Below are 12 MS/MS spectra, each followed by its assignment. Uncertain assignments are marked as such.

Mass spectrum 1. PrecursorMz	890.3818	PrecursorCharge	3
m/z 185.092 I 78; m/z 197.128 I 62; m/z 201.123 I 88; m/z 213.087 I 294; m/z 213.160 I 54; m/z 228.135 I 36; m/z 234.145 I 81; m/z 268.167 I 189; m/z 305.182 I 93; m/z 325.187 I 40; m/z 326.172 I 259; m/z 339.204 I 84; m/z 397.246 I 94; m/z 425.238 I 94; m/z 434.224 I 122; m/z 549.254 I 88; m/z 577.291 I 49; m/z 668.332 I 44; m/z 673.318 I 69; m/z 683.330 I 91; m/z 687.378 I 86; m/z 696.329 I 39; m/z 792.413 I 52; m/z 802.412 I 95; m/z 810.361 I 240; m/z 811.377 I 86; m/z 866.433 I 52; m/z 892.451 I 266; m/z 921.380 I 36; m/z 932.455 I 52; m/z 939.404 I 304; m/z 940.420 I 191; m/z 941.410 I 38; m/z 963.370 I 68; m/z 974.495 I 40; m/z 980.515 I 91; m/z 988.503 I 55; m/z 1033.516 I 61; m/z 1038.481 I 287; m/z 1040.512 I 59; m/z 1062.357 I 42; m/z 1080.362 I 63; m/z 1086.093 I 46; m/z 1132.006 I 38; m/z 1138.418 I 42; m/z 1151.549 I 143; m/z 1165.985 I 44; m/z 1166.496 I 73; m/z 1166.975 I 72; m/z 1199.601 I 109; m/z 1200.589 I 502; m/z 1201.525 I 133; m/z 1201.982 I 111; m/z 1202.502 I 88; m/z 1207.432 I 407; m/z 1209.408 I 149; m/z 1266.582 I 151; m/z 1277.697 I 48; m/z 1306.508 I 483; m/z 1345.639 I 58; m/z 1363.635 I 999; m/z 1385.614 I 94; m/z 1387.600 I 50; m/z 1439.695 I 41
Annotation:
- 234.145: y2
- 305.182: y3
- 434.224: y4
- 549.254: y5
- 696.329: y6
- 810.361: y7
- 939.404: y8
- 1038.481: y9
- 1151.549: y10
- 1266.582: y11
- 1363.635: y12
- 1165.985: y21 2+
- 268.167: b3
- 339.204: b4
- 963.370: b10
- 1207.432: b12
- 1306.508: b13
- 921.380: y8-H2O
- 1345.639: y12-H2O
- 673.318: y12-H2O 2+
- 185.092: internal PD-CO
- 197.128: internal PV
- 213.087: internal PD
- 213.160: internal LV
- 228.135: internal VAG
- 325.187: internal PVAG
- 326.172: internal EVP
- 425.238: internal VPDL
- 1166.496: y21 2+ M+1
Peptide: APVAGGEEDDDEVPDLVENFDEASK + a sodium ion in place of a proton (+21.982 Da) (site open)
Confidence in the match: good, 90%

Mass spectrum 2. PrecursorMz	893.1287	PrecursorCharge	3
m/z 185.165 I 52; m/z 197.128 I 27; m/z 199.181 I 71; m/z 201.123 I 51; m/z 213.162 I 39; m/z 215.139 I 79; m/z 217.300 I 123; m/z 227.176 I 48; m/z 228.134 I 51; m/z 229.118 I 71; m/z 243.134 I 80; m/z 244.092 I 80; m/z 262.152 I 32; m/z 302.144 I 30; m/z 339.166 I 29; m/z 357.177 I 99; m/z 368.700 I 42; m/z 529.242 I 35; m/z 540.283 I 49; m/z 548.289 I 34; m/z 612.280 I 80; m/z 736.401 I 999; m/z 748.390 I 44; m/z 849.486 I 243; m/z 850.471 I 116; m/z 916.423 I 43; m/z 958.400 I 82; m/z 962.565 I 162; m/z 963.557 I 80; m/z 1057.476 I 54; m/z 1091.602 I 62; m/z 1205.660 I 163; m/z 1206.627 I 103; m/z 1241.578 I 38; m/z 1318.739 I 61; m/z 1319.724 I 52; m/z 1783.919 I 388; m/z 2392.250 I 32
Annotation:
- 540.283: y4
- 736.401: y6
- 368.700: y6 2+
- 849.486: y7
- 962.565: y8
- 1091.602: y9
- 1205.660: y10
- 1318.739: y11
- 243.134: b2
- 958.400: b9
- 1057.476: b10
- 1241.578: b12-H2O
- 215.139: a2
- 185.165: internal VL-CO
- 197.128: internal PV
- 199.181: internal LL-CO
- 201.123: internal VT
- 213.162: internal VL
- 227.176: internal LL
- 228.134: internal QV
- 244.092: internal NE
- 339.166: internal LNE-H2O
- 357.177: internal LNE
Peptide: LEAETDGNQVTTVLNELLPVTTYR isolated at M+1
Confidence in the match: good, 90%

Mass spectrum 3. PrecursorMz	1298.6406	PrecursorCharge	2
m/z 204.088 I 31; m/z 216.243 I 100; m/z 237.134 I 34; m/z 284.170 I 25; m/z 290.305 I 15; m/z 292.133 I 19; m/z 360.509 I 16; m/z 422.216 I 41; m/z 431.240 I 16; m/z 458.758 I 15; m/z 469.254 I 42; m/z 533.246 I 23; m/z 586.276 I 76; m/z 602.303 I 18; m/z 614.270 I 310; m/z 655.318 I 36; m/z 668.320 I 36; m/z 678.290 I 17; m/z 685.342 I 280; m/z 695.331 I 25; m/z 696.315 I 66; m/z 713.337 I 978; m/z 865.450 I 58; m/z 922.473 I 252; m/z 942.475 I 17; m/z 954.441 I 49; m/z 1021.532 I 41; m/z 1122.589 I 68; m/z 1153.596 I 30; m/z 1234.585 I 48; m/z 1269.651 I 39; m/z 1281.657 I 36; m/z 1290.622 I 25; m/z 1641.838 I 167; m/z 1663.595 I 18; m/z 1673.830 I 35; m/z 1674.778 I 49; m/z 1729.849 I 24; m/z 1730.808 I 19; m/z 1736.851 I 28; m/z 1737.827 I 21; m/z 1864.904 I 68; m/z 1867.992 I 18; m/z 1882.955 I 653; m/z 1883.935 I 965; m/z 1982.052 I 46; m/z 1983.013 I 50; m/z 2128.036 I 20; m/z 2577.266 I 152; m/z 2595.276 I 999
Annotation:
- 284.170: y2
- 469.254: y5
- 655.318: y7
- 865.450: y9
- 922.473: y10
- 1021.532: y11
- 1122.589: y12
- 1269.651: y13
- 1641.838: y16
- 1882.955: y19
- 1982.052: y20
- 292.133: b2
- 614.270: b5
- 713.337: b6
- 954.441: b9
- 1673.830: b15
- 1730.808: b16
- 1864.904: y19-H2O
- 695.331: b6-H2O
- 696.315: b6-NH3
- 586.276: a5
- 685.342: a6
- 2595.276: precursor
- 237.134: internal HV
- 422.216: internal GQHV
Peptide: YQGQHVPGSPFQFTVGPLGEGGAHK isolated at M+1
Confidence in the match: good, 95%

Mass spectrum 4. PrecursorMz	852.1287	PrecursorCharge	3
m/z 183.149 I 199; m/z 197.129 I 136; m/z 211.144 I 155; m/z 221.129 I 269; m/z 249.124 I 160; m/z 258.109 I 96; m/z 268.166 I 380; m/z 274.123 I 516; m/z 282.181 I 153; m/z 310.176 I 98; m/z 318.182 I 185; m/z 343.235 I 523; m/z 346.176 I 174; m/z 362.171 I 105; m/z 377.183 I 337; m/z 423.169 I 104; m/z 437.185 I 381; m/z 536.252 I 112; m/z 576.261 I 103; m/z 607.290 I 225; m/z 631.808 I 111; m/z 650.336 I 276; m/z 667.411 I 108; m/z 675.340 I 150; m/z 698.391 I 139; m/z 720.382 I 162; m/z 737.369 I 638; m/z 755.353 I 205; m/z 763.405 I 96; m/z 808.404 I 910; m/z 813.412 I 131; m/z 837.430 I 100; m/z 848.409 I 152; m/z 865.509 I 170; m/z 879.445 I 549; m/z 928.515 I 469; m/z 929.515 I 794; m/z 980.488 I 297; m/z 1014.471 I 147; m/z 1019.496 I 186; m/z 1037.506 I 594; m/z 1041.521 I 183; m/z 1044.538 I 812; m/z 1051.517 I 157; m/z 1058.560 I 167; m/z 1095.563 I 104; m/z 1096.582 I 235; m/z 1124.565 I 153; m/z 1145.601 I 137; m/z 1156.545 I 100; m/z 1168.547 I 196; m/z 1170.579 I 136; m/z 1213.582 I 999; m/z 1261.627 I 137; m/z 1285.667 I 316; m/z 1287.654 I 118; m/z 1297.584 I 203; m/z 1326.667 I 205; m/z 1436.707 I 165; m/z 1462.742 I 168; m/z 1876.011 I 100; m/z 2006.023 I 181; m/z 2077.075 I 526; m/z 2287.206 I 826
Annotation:
- 343.235: y3
- 667.411: y6
- 865.509: y8
- 1462.742: y14
- 2006.023: y19
- 2077.075: y20
- 1095.563: y21 2+
- 2287.206: y22
- 268.166: b3
- 763.405: b8-H2O
- 1041.521: b21-NH3 2+
Peptide: PGLPLAMTVIVSNHDGSPTPNIPVK
Confidence in the match: fair, 65%

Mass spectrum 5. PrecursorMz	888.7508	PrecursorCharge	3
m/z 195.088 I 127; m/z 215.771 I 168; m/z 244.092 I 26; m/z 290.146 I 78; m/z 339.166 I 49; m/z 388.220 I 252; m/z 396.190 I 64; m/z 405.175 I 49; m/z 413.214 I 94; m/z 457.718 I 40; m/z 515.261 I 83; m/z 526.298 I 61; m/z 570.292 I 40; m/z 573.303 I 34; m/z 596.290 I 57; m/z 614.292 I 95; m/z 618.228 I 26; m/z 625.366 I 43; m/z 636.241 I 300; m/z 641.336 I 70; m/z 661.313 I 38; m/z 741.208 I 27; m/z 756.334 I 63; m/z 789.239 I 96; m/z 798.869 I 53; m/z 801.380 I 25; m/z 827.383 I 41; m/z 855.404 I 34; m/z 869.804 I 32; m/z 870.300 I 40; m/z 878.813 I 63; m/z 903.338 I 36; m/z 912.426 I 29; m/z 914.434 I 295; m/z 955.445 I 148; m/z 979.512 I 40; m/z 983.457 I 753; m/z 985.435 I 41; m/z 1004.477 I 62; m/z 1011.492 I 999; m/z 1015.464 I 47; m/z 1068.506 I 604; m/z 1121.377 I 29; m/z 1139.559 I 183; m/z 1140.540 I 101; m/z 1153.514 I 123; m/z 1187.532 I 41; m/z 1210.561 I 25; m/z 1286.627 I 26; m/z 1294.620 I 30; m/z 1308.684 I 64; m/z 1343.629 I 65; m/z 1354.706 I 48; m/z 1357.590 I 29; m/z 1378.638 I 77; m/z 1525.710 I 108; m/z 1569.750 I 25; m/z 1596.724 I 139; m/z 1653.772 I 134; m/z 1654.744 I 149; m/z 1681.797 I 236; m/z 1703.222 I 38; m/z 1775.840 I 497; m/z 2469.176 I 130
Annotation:
- 388.220: y4
- 573.303: y6
- 801.380: y9
- 914.434: y10
- 457.718: y10 2+
- 1011.492: y11
- 1068.506: y12
- 1139.559: y13
- 1286.627: y14
- 1343.629: y15
- 1681.797: y19
- 756.334: b8
- 855.404: b9
- 912.426: b10
- 983.457: b11
- 1153.514: b13
- 661.313: b15 2+
- 1378.638: b16
- 1525.710: b17
- 1596.724: b18
- 798.869: b18 2+
- 1653.772: b19
- 827.383: b19 2+
- 1210.561: y27-NH3 2+
- 339.166: internal AP(ox)GP
- 396.190: internal P(ox)GPAG
Peptide: GGP(ox)GERGEVGAP(ox)GPAGFAGPP(ox)GGNGQP(ox)GAK
Confidence in the match: speculative, 35%

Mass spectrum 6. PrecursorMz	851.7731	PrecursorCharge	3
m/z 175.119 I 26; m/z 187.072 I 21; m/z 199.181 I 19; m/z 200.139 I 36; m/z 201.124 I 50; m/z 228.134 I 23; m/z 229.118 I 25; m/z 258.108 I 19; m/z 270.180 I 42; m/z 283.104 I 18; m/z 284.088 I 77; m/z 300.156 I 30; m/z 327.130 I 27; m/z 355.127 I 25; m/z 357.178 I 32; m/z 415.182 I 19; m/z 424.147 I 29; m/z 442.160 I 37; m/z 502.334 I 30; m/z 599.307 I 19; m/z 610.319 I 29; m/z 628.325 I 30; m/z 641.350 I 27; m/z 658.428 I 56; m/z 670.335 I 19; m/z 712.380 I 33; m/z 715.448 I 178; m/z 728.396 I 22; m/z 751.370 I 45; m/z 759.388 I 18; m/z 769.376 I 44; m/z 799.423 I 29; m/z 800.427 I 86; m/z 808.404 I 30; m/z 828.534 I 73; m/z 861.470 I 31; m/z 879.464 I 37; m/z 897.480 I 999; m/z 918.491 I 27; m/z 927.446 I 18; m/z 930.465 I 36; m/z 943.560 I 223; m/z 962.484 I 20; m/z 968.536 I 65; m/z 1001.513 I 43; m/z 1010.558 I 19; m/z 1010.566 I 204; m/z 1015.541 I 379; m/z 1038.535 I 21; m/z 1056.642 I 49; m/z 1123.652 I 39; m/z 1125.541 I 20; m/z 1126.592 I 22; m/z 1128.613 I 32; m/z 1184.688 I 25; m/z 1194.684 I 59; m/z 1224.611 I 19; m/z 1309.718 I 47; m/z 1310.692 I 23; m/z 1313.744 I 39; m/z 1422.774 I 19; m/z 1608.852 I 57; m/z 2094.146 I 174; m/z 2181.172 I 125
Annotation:
- 800.427: y7
- 897.480: y8
- 1010.566: y9
- 1123.652: y10
- 1194.684: y11
- 1309.718: y12
- 1422.774: y13
- 1608.852: y15
- 861.470: y16 2+
- 968.536: y18 2+
- 2094.146: y20
- 2181.172: y21
- 1126.592: y22 2+
- 187.072: b2
- 599.307: y5-NH3
- 300.156: y5-NH3 2+
- 879.464: y8-H2O
- 1010.558: y19-NH3 2+
- 283.104: b3-H2O
- 284.088: b3-NH3
- 355.127: b4-NH3
- 442.160: b5-NH3
- 927.446: b10-NH3
- 1038.535: b21-NH3 2+
- 201.124: internal LD-CO
- 229.118: internal LD
- 415.182: internal DALD
Peptide: EGNASGTTLLDALDAILPPSRPTDK isolated at M+1
Confidence in the match: good, 90%

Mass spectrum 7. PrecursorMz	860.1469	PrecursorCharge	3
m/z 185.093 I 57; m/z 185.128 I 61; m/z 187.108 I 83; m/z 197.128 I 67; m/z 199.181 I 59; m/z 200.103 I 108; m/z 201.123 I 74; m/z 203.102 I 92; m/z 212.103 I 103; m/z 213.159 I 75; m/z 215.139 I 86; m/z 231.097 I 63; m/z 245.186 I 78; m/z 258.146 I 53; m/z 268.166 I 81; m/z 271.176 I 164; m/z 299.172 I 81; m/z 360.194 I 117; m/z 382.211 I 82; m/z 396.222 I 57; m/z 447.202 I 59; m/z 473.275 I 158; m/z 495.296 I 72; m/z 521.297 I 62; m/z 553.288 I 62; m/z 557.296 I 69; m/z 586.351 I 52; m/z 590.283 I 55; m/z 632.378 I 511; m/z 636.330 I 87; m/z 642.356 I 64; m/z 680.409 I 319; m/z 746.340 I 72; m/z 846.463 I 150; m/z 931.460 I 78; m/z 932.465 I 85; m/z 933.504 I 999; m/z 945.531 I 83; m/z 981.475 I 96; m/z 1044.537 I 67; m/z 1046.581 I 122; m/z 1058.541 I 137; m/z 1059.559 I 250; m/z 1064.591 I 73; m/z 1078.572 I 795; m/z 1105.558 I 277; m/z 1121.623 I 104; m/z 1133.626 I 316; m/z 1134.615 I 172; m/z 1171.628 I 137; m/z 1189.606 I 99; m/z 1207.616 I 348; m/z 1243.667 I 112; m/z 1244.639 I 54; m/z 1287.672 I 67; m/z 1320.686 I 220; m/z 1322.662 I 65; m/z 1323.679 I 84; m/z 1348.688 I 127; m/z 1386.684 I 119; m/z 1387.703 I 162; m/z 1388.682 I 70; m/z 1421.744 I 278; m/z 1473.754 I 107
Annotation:
- 636.330: y5
- 933.504: y8
- 1046.581: y9
- 1133.626: y10
- 212.103: b2
- 680.409: b6
- 1064.591: b10
- 1121.623: b11
- 258.146: internal ISG
Peptide: (cam)-GPKINIPSISGPNISLPTVDFNLK
Confidence in the match: speculative, 20%
Other candidates: GPK(cam)INIPSISGPNISLPTVDFNLK, speculative, 15%
The fragments leave the site open.

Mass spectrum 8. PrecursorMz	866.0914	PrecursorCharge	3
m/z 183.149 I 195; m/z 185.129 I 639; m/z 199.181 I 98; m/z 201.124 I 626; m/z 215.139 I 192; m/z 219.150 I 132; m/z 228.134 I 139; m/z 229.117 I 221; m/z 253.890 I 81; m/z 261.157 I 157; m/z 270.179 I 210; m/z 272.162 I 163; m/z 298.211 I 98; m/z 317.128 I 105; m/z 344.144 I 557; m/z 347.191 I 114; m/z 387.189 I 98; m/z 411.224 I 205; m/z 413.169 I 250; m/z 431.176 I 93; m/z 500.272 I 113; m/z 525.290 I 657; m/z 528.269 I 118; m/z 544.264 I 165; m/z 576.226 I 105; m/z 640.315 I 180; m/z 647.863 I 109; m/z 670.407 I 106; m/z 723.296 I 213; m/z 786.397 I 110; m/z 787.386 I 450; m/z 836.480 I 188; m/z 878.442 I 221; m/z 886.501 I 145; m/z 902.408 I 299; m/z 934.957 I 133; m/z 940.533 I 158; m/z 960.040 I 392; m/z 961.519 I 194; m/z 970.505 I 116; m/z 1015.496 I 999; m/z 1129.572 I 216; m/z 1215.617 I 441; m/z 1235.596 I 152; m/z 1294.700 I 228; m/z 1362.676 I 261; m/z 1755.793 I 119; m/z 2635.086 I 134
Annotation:
- 525.290: y4
- 640.315: y5
- 787.386: y6
- 902.408: y7
- 1015.496: y8
- 1215.617: y10
- 1362.676: y11
- 1755.793: y14
- 934.957: y15 2+
- 185.129: b2
- 298.211: b3
- 528.269: b5
- 500.272: a5
- 344.144: internal LDD
- 431.176: internal DDLS
Peptide: AILDDLSIDDYFSIIDFN(deam)HNVR
Confidence in the match: firm, 98%

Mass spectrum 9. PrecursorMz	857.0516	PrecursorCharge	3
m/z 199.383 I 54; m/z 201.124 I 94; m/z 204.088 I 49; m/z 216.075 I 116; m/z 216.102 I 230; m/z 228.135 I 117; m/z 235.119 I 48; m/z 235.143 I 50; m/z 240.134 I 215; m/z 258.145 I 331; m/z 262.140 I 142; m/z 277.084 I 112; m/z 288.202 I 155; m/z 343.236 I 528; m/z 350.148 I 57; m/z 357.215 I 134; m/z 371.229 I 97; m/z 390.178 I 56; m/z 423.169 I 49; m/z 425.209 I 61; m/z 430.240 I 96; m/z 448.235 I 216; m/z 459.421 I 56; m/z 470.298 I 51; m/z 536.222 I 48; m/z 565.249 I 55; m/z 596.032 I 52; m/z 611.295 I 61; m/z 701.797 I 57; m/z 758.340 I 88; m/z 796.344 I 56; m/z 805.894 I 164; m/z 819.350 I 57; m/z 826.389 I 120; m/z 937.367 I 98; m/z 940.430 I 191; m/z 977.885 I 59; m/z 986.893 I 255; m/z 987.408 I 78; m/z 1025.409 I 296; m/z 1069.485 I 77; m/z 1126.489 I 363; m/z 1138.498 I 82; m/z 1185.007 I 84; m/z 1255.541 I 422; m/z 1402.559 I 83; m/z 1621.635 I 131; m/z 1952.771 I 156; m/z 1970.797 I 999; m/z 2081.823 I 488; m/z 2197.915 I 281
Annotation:
- 262.140: y2
- 425.209: y3
- 796.344: y6
- 1025.409: y8
- 1138.498: y9
- 1621.635: y13
- 937.367: y15 2+
- 1970.797: y16
- 2197.915: y18
- 201.124: b2
- 258.145: b3
- 371.229: b4
- 470.298: b5
- 1952.771: y16-H2O
- 2081.823: y17-NH3
- 240.134: b3-H2O
- 343.236: a4
- 228.135: internal VQ
- 235.119: internal PH
- 350.148: internal PHD
- 357.215: internal SGIV
Peptide: LSGIVQPHDGEC(cam)HINDQNEYDK isolated at M+1
Confidence in the match: good, 95%

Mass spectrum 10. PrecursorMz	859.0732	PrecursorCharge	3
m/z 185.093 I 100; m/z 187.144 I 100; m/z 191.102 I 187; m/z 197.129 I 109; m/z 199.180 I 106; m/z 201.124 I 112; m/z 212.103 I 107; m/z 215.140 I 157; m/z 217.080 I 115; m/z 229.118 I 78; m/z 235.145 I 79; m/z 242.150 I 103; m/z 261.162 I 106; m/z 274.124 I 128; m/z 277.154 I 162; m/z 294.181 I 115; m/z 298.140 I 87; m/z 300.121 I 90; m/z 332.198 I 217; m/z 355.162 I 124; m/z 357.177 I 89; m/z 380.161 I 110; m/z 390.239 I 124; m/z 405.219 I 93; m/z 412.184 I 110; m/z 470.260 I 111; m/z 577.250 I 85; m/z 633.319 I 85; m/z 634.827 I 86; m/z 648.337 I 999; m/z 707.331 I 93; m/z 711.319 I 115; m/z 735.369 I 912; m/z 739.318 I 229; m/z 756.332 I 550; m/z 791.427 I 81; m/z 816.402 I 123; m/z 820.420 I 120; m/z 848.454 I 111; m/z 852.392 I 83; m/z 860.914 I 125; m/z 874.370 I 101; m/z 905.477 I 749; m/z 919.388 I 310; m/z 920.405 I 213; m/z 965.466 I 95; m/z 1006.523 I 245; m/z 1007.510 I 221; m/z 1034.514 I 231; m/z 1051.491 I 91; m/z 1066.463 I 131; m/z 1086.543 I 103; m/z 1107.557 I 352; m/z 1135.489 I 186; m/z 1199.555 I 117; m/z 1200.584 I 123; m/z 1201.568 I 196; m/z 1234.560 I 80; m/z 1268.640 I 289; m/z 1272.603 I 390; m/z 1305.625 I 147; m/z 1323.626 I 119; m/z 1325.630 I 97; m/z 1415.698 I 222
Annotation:
- 294.181: y2
- 648.337: y5
- 735.369: y6
- 848.454: y7
- 905.477: y8
- 1006.523: y9
- 1107.557: y10
- 1323.626: y12
- 212.103: b2
- 412.184: b4
- 756.332: b7
- 919.388: b8
- 1066.463: b9
- 277.154: y2-NH3
- 405.219: y3-NH3
- 1305.625: y12-H2O
- 1135.489: b10-H2O
- 1234.560: b11-H2O
- 185.093: internal SP
- 201.124: internal LS
- 217.080: internal SE
- 274.124: internal C(cam)L
- 298.140: internal PAE
- 355.162: internal PEQ
Peptide: (cam)-GPAEC(cam)LAYFSVSETTGLSPEQFK
Confidence in the match: tentative, 55%
Other candidates: GPAE(cam)C(cam)LAYFSVSETTGLSPEQFK, speculative, 5%
The fragments leave the site open.

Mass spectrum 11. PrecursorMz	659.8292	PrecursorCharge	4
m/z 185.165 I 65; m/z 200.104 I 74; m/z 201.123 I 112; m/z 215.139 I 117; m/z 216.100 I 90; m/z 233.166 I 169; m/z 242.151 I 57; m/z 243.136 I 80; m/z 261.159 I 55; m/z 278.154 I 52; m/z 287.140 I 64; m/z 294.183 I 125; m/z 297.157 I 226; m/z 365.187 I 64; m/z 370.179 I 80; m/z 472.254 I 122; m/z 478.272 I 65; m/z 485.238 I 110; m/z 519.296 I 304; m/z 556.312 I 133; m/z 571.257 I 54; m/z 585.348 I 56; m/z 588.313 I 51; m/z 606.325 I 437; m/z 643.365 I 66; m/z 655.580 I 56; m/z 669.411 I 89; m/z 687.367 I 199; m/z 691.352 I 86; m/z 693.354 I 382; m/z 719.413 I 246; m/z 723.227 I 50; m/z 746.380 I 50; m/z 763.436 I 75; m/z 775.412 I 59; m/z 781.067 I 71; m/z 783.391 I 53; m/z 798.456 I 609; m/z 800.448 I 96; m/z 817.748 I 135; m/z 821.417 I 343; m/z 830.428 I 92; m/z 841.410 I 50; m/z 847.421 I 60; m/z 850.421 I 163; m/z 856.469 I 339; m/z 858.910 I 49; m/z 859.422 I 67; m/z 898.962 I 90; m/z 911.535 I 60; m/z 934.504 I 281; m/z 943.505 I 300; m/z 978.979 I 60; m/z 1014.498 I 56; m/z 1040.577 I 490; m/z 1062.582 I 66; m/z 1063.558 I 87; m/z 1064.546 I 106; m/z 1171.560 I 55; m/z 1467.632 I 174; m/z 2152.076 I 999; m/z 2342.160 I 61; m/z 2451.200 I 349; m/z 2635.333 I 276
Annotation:
- 294.183: y2
- 519.296: y4
- 606.325: y5
- 719.413: y6
- 856.469: y7
- 943.505: y8
- 472.254: y8 2+
- 2152.076: y18
- 297.157: b3
- 485.238: b5
- 1467.632: b13
- 588.313: y5-H2O
- 821.417: y14-NH3 2+
- 2451.200: y21-NH3
- 655.580: precursor-NH3 4+
- 200.104: internal AQ
- 201.123: internal LS
- 215.139: internal LT
- 216.100: internal QS
Peptide: PAQSTPVC(cam)HC(cam)LTDLLSHISPQFK
Confidence in the match: good, 90%

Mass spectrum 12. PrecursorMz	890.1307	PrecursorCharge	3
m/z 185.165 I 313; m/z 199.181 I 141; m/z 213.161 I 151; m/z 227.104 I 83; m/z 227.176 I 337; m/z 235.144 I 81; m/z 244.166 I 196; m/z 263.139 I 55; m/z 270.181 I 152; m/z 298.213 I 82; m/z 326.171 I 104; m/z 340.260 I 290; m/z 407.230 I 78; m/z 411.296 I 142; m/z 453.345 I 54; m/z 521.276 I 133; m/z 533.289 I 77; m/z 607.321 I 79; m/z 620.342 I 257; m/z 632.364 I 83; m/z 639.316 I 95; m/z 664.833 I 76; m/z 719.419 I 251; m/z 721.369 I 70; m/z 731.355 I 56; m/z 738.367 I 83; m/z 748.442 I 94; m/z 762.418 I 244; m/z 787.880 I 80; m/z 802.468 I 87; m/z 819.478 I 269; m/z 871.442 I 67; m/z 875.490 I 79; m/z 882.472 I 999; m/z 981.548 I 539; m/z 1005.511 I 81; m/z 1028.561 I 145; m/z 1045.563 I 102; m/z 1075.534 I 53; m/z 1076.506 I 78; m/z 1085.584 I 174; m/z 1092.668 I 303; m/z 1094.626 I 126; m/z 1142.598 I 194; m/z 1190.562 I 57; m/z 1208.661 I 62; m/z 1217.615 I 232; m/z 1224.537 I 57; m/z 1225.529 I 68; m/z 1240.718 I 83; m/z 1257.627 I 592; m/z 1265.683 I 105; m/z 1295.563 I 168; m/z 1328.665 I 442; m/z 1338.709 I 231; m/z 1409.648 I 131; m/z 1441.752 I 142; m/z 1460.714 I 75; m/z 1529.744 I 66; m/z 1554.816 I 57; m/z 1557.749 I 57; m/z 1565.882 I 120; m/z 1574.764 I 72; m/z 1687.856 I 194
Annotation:
- 244.166: y2
- 407.230: y3
- 521.276: y4
- 620.342: y5
- 719.419: y6
- 882.472: y7
- 981.548: y8
- 1094.626: y9
- 1208.661: y10
- 1265.683: y11
- 1142.598: y20 2+
- 213.161: b2
- 748.442: b7
- 819.478: b8
- 1045.563: b10
- 1217.615: b12
- 1460.714: b14
- 1574.764: b15
- 787.880: b15 2+
- 1687.856: b16
- 1557.749: b15-NH3
- 185.165: a2
- 199.181: internal IL-CO
- 227.104: internal PE
- 227.176: internal IL
- 235.144: internal VY-CO
- 263.139: internal VY
Peptide: LVDGILHAPEN(deam)GWGNLVYVVNYPK
Confidence in the match: good, 95%

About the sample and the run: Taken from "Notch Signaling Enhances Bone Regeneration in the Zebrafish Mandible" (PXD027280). The sample comes from Danio rerio. Enzyme: trypsin. MS instrument: Q Exactive HF. Fragment m/z values are singly charged equivalents where a charge could be assigned, and as recorded otherwise.